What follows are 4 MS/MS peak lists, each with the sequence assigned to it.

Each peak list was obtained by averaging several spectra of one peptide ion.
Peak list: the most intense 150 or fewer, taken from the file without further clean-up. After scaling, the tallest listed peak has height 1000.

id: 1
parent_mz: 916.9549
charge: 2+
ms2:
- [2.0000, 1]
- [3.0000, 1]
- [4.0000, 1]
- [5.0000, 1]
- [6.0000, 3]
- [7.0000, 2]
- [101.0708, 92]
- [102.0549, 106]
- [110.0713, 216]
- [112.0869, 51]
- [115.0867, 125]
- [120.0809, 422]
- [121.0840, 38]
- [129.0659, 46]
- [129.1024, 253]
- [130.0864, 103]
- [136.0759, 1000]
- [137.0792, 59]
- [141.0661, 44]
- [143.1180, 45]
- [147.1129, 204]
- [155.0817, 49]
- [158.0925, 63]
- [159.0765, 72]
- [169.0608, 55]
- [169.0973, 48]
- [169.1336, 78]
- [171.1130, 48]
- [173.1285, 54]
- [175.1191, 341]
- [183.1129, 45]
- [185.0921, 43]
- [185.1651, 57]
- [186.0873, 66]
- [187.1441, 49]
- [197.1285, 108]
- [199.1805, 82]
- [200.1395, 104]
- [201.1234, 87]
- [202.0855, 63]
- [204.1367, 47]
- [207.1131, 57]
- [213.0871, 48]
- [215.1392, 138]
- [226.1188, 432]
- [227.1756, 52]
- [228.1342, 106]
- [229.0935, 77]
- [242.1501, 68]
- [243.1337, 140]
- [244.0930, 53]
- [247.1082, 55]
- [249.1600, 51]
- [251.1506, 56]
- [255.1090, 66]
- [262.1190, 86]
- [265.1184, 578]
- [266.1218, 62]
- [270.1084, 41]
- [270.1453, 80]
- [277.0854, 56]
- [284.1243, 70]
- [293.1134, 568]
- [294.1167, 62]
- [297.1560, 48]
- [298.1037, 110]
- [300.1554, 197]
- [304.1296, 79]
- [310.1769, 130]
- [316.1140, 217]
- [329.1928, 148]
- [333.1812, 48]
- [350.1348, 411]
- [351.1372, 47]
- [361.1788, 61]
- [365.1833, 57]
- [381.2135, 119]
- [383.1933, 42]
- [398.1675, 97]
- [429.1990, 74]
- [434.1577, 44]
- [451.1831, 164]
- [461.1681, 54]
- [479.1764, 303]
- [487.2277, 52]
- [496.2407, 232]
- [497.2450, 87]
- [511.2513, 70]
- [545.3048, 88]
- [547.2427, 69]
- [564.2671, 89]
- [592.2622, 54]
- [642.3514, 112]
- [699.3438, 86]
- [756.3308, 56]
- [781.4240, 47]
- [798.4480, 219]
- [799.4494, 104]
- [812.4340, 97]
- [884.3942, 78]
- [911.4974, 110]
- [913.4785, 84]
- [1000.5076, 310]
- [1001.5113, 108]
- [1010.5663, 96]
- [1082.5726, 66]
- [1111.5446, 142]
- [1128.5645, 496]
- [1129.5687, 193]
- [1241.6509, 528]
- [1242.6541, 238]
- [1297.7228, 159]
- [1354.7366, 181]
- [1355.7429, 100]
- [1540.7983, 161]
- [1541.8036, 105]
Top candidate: YEGEIIQSDRPGENIL, 99%
Backbone bonds with an ion: 9 of 15 | Order not shown by the fragments: Y1-E2, P11-L16
Assigned peaks: 642.3514 is y6 | 798.4480 is y7 | 913.4785 is y8 | 1000.5076 is y9 | 1128.5645 is y10 | 1241.6509 is y11 | 1354.7366 is y12 | 1540.7983 is y14 | 293.1134 is b2 | 350.1348 is b3 | 479.1764 is b4 | 592.2622 is b5 | 227.1756 is y2-H2O | 781.4240 is y7-NH3 | 1111.5446 is y10-NH3 | 461.1681 is b4-H2O | 265.1184 is a2 | 451.1831 is a4 | 564.2671 is a5 | 155.0817 is internal PG | 200.1395 is internal NI-CO | 215.1392 is internal EI-CO | 228.1342 is internal NI | 242.1501 is internal IQ | 243.1337 is internal EI | 244.0930 is internal EN | 284.1243 is internal PGE | 298.1037 is internal EGE-H2O | 300.1554 is internal GEI | 316.1140 is internal EGE | 398.1675 is internal PGEN | 429.1990 is internal EGEI | 487.2277 is internal QSDR | 511.2513 is internal PGENI | 101.0708 is imm(Q) | 102.0549 is imm(E) | 112.0869 is imm(R-NH3) | 136.0759 is imm(Y) | 137.0792 is imm(Y) isotope | 266.1218 is a2 isotope | 294.1167 is b2 isotope | 351.1372 is b3 isotope | 799.4494 is y7 isotope | 1001.5113 is y9 isotope | 1129.5687 is y10 isotope | 1242.6541 is y11 isotope | 1355.7429 is y12 isotope | 1541.8036 is y14 isotope

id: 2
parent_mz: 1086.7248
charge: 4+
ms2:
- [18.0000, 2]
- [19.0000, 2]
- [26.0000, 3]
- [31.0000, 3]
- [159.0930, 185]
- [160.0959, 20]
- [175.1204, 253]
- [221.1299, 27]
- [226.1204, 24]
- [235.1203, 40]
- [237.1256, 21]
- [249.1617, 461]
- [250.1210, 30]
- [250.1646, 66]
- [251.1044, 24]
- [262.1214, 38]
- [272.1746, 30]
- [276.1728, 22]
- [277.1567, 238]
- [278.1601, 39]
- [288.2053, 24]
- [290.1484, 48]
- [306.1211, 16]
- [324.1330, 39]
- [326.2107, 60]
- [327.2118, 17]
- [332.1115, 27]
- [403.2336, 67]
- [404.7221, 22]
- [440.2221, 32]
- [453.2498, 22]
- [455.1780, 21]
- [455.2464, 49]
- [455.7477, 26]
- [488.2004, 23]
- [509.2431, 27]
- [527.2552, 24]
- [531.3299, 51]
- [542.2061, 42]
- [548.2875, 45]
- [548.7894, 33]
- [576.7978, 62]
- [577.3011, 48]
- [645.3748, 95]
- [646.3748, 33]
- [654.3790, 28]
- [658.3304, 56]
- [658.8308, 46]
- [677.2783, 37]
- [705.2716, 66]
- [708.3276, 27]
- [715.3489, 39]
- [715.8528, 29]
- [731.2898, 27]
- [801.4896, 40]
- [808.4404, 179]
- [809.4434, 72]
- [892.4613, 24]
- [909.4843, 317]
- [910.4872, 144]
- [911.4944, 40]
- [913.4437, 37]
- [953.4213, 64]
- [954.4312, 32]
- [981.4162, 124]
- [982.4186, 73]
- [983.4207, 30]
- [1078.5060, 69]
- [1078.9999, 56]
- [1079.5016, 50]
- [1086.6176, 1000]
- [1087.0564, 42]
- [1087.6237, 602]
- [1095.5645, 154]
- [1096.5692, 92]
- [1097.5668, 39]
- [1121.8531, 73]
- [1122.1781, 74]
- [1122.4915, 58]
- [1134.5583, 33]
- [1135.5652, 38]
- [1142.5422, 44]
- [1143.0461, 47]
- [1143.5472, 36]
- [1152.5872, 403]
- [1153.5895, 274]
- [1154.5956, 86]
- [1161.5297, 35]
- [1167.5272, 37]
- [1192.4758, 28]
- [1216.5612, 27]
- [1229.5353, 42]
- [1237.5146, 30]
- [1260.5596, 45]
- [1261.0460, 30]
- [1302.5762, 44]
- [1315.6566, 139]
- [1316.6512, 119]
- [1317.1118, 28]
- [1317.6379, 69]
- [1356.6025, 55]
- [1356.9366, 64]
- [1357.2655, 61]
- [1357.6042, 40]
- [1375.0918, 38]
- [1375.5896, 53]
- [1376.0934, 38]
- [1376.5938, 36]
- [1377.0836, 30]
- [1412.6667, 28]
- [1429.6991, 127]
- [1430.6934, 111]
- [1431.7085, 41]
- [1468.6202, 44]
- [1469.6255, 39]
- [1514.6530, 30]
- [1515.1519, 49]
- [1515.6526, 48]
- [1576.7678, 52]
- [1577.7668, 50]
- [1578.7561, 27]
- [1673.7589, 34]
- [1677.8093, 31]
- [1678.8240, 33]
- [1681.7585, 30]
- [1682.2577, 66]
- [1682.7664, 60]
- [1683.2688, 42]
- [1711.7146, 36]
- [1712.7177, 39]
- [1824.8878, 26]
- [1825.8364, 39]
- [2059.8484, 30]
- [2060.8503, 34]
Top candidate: YLYSMGEHPSTSDQDN[Deamidated]SFKTDDFTFNYGWTYNKLDR, 98%
Backbone bonds with an ion: 23 of 35 | Order not shown by the fragments: Y1-L2, G6-E7, P9-D13, Q14-D15, N16-F18, K19-D22
Assigned peaks: 175.1204 is y1 | 290.1484 is y2 | 403.2336 is y3 | 531.3299 is y4 | 645.3748 is y5 | 808.4404 is y6 | 404.7221 is y6 2+ | 909.4843 is y7 | 455.2464 is y7 2+ | 1095.5645 is y8 | 548.2875 is y8 2+ | 1152.5872 is y9 | 576.7978 is y9 2+ | 1315.6566 is y10 | 658.3304 is y10 2+ | 1429.6991 is y11 | 715.3489 is y11 2+ | 1576.7678 is y12 | 1677.8093 is y13 | 1824.8878 is y14 | 1142.5422 is y18 2+ | 1317.1118 is y21 2+ | 1167.5272 is y29 3+ | 1229.5353 is y31 3+ | 1356.6025 is y34 3+ | 277.1567 is b2 | 440.2221 is b3 | 527.2552 is b4 | 981.4162 is b8 | 1468.6202 is b13 | 1711.7146 is b15 | 892.4613 is y7-NH3 | 1135.5652 is y9-NH3 | 1412.6667 is y11-NH3 | 1673.7589 is y28-NH3 2+ | 509.2431 is b4-H2O | 249.1617 is a2 | 953.4213 is a8 | 235.1203 is internal HP | 251.1044 is internal YS | 262.1214 is internal FN | 276.1728 is internal FK | 306.1211 is internal GEH-H2O | 324.1330 is internal GEH | 332.1115 is internal TDD | 455.1780 is internal MGEH | 488.2004 is internal PSTSD | 159.0930 is imm(W) | 160.0959 is imm(W) isotope | 250.1646 is a2 isotope | 278.1601 is b2 isotope | 455.7477 is y7 2+ isotope | 548.7894 is y8 2+ isotope | 577.3011 is y9 2+ isotope | 646.3748 is y5 isotope | 658.8308 is y10 2+ isotope | 715.8528 is y11 2+ isotope | 809.4434 is y6 isotope | 910.4872 is y7 isotope | 911.4944 is y7 2nd isotope | 954.4312 is a8 isotope | 982.4186 is b8 isotope | 983.4207 is b8 2nd isotope | 1096.5692 is y8 isotope | 1097.5668 is y8 2nd isotope | 1143.0461 is y18 2+ isotope | 1143.5472 is y18 2+ 2nd isotope | 1153.5895 is y9 isotope | 1154.5956 is y9 2nd isotope | 1316.6512 is y10 isotope | 1317.6379 is y10 2nd isotope | 1356.9366 is y34 3+ isotope | 1357.2655 is y34 3+ 2nd isotope | 1357.6042 is y34 3+ 3rd isotope | 1430.6934 is y11 isotope | 1431.7085 is y11 2nd isotope | 1469.6255 is b13 isotope | 1577.7668 is y12 isotope | 1578.7561 is y12 2nd isotope | 1678.8240 is y13 isotope | 1712.7177 is b15 isotope

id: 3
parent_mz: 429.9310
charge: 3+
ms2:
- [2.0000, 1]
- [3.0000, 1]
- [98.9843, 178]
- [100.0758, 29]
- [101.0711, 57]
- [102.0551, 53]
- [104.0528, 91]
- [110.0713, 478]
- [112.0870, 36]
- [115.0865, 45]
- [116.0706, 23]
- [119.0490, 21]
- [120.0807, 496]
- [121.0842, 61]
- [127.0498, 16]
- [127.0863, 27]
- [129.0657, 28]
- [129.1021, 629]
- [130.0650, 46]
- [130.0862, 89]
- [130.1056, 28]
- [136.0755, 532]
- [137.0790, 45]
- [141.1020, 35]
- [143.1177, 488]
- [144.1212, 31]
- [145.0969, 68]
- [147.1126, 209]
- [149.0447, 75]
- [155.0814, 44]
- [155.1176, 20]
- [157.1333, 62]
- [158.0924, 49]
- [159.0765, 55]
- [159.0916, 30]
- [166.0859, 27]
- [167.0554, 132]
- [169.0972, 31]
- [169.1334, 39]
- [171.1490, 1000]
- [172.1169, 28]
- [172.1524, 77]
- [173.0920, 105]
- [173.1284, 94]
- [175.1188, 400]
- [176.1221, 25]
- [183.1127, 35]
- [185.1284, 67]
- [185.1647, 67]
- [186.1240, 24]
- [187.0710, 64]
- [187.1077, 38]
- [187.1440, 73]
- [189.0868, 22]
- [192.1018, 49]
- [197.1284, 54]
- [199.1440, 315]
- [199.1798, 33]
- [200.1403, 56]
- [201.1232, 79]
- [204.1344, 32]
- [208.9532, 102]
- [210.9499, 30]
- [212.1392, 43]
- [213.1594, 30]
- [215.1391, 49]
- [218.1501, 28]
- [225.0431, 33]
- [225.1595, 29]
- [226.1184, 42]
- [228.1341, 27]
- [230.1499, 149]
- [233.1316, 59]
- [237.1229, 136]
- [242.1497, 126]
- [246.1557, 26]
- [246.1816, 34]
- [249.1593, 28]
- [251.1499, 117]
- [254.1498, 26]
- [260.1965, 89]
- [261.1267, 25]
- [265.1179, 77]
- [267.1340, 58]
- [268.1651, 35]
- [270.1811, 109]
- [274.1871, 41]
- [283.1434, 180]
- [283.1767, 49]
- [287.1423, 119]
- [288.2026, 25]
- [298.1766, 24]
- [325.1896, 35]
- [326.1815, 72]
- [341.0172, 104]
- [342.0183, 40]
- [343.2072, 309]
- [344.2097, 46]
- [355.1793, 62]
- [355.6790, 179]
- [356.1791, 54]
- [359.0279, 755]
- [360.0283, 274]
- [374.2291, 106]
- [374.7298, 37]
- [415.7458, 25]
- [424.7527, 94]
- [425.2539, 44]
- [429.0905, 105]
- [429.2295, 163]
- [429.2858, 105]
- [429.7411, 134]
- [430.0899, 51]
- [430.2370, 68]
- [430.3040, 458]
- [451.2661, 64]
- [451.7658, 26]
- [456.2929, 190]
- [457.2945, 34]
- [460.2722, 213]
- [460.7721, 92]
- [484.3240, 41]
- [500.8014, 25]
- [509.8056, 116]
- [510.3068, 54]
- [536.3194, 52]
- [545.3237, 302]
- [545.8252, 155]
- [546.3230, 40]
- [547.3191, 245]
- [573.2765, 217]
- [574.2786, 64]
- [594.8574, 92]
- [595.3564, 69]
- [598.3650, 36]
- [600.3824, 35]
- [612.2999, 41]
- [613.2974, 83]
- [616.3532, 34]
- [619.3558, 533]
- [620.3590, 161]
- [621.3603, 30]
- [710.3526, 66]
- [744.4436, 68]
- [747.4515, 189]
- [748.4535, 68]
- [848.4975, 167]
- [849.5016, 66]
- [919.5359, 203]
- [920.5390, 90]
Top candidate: VVAVATKYLPAR, 99%
Backbone bonds with an ion: 11 of 11 | Order not shown by the fragments: none
Assigned peaks: 175.1188 is y1 | 246.1557 is y2 | 343.2072 is y3 | 456.2929 is y4 | 619.3558 is y5 | 747.4515 is y6 | 374.2291 is y6 2+ | 848.4975 is y7 | 424.7527 is y7 2+ | 919.5359 is y8 | 460.2722 is y8 2+ | 509.8056 is y9 2+ | 545.3237 is y10 2+ | 594.8574 is y11 2+ | 199.1440 is b2 | 270.1811 is b3 | 158.0924 is y1-NH3 | 326.1815 is y3-NH3 | 415.7458 is y7-H2O 2+ | 451.2661 is y8-H2O 2+ | 500.8014 is y9-H2O 2+ | 536.3194 is y10-H2O 2+ | 171.1490 is a2 | 242.1497 is internal AVA | 112.0870 is imm(R-NH3) | 136.0755 is imm(Y) | 137.0790 is imm(Y) isotope | 172.1524 is a2 isotope | 176.1221 is y1 isotope | 344.2097 is y3 isotope | 374.7298 is y6 2+ isotope | 425.2539 is y7 2+ isotope | 451.7658 is y8-H2O 2+ isotope | 457.2945 is y4 isotope | 460.7721 is y8 2+ isotope | 510.3068 is y9 2+ isotope | 545.8252 is y10 2+ isotope | 546.3230 is y10 2+ 2nd isotope | 595.3564 is y11 2+ isotope | 620.3590 is y5 isotope | 621.3603 is y5 2nd isotope | 748.4535 is y6 isotope | 849.5016 is y7 isotope | 920.5390 is y8 isotope

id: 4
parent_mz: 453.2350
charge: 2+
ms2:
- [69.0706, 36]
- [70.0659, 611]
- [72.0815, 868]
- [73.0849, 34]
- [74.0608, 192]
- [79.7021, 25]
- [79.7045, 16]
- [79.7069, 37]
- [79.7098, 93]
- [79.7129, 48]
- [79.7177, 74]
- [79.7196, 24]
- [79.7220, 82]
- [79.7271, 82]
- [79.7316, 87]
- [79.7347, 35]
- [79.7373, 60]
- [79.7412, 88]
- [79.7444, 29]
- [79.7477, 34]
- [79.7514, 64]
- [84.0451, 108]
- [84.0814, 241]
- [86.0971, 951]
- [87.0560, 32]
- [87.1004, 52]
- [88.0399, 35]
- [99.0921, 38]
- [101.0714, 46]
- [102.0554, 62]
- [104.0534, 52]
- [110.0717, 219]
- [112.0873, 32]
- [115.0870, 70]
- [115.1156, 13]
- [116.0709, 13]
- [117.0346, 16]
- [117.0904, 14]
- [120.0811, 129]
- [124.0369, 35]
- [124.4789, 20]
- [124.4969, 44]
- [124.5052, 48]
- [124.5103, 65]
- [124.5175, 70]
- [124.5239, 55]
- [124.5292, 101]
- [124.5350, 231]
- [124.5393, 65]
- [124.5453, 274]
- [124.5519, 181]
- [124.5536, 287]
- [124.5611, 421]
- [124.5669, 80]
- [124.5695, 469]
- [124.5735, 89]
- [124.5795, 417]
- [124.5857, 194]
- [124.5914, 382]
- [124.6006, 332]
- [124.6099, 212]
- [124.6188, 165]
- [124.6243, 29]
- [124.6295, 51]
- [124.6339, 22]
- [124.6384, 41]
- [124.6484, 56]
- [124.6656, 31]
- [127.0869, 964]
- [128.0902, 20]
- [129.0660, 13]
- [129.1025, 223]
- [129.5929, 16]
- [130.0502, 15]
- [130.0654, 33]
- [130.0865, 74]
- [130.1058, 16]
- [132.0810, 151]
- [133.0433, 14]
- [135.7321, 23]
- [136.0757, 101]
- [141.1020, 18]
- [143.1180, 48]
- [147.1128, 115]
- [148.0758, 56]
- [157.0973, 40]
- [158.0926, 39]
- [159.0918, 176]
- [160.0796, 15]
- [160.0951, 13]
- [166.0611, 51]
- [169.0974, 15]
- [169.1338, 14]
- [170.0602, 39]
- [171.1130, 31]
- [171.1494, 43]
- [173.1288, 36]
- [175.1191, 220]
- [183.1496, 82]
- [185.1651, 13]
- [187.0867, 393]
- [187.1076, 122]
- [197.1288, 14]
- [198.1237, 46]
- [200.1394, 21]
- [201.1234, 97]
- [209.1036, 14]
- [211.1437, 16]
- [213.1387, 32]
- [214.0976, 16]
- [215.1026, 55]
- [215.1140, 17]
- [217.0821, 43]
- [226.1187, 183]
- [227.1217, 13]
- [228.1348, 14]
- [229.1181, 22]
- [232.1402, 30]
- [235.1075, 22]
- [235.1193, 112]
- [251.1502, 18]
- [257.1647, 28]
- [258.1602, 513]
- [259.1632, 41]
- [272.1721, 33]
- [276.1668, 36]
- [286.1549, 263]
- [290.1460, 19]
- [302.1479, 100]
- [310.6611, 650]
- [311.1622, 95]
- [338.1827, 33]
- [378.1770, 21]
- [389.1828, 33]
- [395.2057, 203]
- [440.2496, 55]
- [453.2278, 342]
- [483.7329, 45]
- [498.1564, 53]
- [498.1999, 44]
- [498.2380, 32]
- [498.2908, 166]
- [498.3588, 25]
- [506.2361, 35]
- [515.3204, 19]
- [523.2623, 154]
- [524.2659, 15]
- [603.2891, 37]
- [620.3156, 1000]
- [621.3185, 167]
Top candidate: VWPQYGR, 95%
Backbone bonds with an ion: 5 of 6 | Order not shown by the fragments: V1-W2
Assigned peaks: 175.1191 is y1 | 232.1402 is y2 | 395.2057 is y3 | 523.2623 is y4 | 620.3156 is y5 | 310.6611 is y5 2+ | 286.1549 is b2 | 158.0926 is y1-NH3 | 215.1140 is y2-NH3 | 378.1770 is y3-NH3 | 506.2361 is y4-NH3 | 603.2891 is y5-NH3 | 302.1479 is y5-NH3 2+ | 258.1602 is a2 | 453.2278 is parent 2+ | 389.1828 is internal PQY | 70.0659 is imm(P) | 72.0815 is imm(V) | 84.0451 is imm(Q-NH3) | 101.0714 is imm(Q) | 112.0873 is imm(R-NH3) | 136.0757 is imm(Y) | 159.0918 is imm(W) | 73.0849 is imm(V) isotope | 160.0951 is imm(W) isotope | 259.1632 is a2 isotope | 311.1622 is y5 2+ isotope | 524.2659 is y4 isotope | 621.3185 is y5 isotope

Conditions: Organism of origin: Escherichia coli. Fragmentation used: HCD.